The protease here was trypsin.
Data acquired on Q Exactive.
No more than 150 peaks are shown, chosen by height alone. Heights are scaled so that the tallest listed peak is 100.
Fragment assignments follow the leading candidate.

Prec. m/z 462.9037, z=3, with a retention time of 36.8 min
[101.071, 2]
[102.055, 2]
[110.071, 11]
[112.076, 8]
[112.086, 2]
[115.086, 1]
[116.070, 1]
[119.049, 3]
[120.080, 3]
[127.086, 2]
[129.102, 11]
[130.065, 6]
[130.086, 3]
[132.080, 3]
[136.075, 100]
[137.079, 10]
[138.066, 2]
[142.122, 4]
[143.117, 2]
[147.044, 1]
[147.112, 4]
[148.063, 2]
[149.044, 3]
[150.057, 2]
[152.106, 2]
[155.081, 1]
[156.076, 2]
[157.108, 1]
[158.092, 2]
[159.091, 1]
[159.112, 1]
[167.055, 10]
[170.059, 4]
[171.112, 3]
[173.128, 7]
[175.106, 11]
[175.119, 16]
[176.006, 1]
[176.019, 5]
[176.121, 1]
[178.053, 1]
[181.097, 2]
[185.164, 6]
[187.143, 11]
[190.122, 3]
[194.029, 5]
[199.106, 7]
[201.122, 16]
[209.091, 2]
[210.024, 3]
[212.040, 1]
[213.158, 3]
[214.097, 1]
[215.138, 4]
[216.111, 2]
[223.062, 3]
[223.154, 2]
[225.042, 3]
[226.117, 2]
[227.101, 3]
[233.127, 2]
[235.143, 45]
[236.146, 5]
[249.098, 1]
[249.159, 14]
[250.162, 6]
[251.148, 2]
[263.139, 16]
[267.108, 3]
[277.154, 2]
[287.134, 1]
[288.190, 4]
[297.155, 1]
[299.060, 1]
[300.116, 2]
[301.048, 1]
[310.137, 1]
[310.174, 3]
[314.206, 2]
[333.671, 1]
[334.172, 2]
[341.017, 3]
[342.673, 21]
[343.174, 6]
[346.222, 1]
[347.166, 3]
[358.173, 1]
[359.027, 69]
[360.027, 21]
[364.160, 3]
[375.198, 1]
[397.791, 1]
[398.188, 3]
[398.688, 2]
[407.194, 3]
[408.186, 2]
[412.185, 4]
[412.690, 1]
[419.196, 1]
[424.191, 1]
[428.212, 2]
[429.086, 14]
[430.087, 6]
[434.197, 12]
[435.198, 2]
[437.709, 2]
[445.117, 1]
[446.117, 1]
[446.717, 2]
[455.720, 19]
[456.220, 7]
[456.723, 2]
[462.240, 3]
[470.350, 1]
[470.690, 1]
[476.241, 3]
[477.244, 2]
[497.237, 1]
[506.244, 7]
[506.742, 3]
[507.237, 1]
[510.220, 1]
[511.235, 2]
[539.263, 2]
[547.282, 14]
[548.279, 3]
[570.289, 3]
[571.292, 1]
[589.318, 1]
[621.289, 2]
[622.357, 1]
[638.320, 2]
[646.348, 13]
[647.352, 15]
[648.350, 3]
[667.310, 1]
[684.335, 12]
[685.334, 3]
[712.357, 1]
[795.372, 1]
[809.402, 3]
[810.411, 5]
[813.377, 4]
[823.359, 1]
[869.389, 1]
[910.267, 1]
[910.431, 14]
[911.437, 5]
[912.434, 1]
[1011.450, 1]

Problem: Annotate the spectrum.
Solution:
175.12: y1+
347.17: y3+
434.20: y4+
547.28: y5+
684.34: y6+
342.67: y6++
813.38: y7+
407.19: y7++
910.43: y8+
455.72: y8++
506.24: y9++
263.14: b2+
157.11: y1-H2O+
158.09: y1-NH3+
209.09: y4-NH3++
667.31: y6-NH3+
333.67: y6-H2O++
795.37: y7-H2O+
398.19: y7-H2O++
446.72: y8-H2O++
497.24: y9-H2O++
235.14: a2+
171.11: internal TP-CO
173.13: internal LS-CO
181.10: internal TP-H2O
185.16: internal VI-CO
187.14: internal IT-CO
199.11: internal TP
201.12: internal LS
213.16: internal VI
215.14: internal IT
223.15: internal HL-CO
227.10: internal PE
249.10: internal EH-H2O
251.15: internal HL
267.11: internal EH
314.21: internal VIT
364.16: internal PEH
477.24: internal PEHL
102.06: immonium E
110.07: immonium H
112.09: immonium R-NH3
136.08: immonium Y
137.08: immonium Y iso1
176.12: y1+ iso1
236.15: a2+ iso1
343.17: y6++ iso1
398.69: y7-H2O++ iso1
435.20: y4+ iso1
456.22: y8++ iso1
456.72: y8++ iso2
506.74: y9++ iso1
685.33: y6+ iso1
911.44: y8+ iso1
912.43: y8+ iso2

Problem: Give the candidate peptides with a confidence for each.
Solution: YVITPEHLSGDR [0.99]